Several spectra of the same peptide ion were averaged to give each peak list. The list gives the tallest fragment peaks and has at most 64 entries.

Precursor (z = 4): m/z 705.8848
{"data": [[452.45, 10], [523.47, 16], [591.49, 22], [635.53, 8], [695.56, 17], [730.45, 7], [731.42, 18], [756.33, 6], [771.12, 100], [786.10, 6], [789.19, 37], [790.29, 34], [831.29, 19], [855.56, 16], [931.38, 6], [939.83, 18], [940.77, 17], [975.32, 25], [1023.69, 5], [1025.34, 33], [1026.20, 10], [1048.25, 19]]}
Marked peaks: y4 (855.56), y11^2 (771.12), y16^2 (1025.34), b9^2 (591.49), b16^2 (939.83), b18-H2O^2 (1048.25)
Proposed peptide: (itraq8)-GPQANPLAQVLDALGESFPC(cam)K(itraq8)
Estimated confidence: weak

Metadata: Sample organism: Arabidopsis thaliana. Fragmentation was done with CID. Expect fragment mass errors of up to 0.5 m/z.